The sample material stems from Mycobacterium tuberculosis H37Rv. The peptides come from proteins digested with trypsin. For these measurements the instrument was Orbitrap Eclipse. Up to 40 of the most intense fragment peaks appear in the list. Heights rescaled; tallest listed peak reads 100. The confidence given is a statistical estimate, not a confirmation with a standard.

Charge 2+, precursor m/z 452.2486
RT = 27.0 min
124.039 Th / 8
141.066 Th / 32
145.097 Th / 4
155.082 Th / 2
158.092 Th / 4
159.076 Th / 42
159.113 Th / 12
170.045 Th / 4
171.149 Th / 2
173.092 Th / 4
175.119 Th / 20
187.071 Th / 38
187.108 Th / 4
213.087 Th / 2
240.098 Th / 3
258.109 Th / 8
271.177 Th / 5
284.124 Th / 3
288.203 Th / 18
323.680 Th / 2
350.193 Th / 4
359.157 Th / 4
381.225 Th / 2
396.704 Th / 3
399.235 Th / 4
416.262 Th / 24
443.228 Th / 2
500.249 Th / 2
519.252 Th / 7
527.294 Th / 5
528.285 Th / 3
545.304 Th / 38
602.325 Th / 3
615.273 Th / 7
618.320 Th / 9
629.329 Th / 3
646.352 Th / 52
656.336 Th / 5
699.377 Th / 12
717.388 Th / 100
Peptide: SVVVEQSR, probability 98%
Chemical formula: C37H66N12O14
Share of listed intensity explained: 34%
Cleavages seen: 4 of 7
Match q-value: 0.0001
Stretches of unproven order: S1-V2, E5-S7
Fragment annotation:
124.039 Th / 8 = unassigned
141.066 Th / 32 = unassigned
145.097 Th / 4 = unassigned
155.082 Th / 2 = unassigned
158.092 Th / 4 = y1-NH3
159.076 Th / 42 = unassigned
159.113 Th / 12 = a2
170.045 Th / 4 = unassigned
171.149 Th / 2 = unassigned
173.092 Th / 4 = unassigned
175.119 Th / 20 = y1
187.071 Th / 38 = unassigned
187.108 Th / 4 = b2
213.087 Th / 2 = unassigned
240.098 Th / 3 = unassigned
258.109 Th / 8 = unassigned
271.177 Th / 5 = unassigned
284.124 Th / 3 = unassigned
288.203 Th / 18 = unassigned
323.680 Th / 2 = unassigned
350.193 Th / 4 = y6-H2O++
359.157 Th / 4 = unassigned
381.225 Th / 2 = unassigned
396.704 Th / 3 = unassigned
399.235 Th / 4 = unassigned
416.262 Th / 24 = unassigned
443.228 Th / 2 = unassigned
500.249 Th / 2 = unassigned
519.252 Th / 7 = y4
527.294 Th / 5 = unassigned
528.285 Th / 3 = unassigned
545.304 Th / 38 = unassigned
602.325 Th / 3 = unassigned
615.273 Th / 7 = unassigned
618.320 Th / 9 = y5
629.329 Th / 3 = unassigned
646.352 Th / 52 = unassigned
656.336 Th / 5 = unassigned
699.377 Th / 12 = y6-H2O
717.388 Th / 100 = y6
Probable co-eluting peptide: GEATEQLR/2 at m/z 452.23, with 187.071: b2, 258.109: b3, 288.203: y2, 359.157: b4, 416.262: y3, 545.304: y4, 646.352: y5